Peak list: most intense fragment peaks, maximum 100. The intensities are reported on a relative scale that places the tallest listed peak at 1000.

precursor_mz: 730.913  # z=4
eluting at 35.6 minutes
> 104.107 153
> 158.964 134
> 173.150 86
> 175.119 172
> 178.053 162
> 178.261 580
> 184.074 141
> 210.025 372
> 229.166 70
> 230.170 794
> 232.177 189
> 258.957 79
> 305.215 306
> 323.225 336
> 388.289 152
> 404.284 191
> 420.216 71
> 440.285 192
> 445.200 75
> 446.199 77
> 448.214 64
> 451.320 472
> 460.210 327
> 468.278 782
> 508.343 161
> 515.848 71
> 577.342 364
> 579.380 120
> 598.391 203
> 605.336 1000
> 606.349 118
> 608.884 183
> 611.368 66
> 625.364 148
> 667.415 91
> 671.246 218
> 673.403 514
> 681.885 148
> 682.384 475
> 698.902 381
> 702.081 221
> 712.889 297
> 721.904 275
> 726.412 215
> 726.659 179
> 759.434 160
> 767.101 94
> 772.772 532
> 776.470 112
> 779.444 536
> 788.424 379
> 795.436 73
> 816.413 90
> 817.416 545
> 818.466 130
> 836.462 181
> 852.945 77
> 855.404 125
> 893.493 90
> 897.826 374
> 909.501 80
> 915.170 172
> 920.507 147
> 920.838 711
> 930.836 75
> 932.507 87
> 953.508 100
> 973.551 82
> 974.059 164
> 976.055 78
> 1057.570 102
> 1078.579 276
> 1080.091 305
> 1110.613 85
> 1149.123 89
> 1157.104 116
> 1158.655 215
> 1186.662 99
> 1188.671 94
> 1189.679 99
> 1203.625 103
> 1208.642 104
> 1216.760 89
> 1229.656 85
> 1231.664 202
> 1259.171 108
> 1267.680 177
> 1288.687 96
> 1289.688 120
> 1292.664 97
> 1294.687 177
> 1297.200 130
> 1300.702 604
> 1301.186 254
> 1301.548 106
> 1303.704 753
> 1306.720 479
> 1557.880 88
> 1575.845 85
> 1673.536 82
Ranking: {"(tmtpro)-YHPDK(tmtpro)NPDEGEK(tmtpro)FK(tmtpro)": "99%"}
Modified residues: a TMTpro tag on the N-terminus, a TMTpro tag on K5, a TMTpro tag on K12 and a TMTpro tag on K14 | Molecular formula: C108[13C]28H210N24[15N]8O37 | Calculated mass: 2919.6237 Da | Bonds covered: 10 of 13 | Residues whose order the peaks leave open: P3-D4, P7-D8, G10-E11
Assignments: 305.22 -> whole tag | 440.29 -> a1 | 451.32 -> y1 | 468.28 -> b1 | 515.85 -> y3 2+ | 577.34 -> a2 | 598.39 -> y2 | 605.34 -> b2 | 608.88 -> y5 2+ | 625.36 -> b5 2+ | 673.40 -> y6 2+ | 682.38 -> b6 2+ | 702.08 -> y10 3+ | 721.90 -> b7-H2O 2+ | 726.41 -> prec-H2O 4+ | 726.66 -> prec-NH3 4+ | 759.43 -> internal PDK(tmtpro)N | 772.77 -> y12 3+ | 779.44 -> y8 2+ | 788.42 -> b8 2+ | 817.42 -> b4 | 818.47 -> y13 3+ | 836.46 -> y9 2+ | 852.95 -> b9 2+ | 1158.66 -> y12 2+ | 1216.76 -> y5 | 1557.88 -> y8 | 1575.85 -> b8

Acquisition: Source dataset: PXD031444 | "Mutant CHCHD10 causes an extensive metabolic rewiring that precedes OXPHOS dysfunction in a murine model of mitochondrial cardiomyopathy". organism=Mus musculus. Conditions of this sample: material: heart. Digested with trypsin. These are HCD spectra acquired on Orbitrap Fusion Lumos.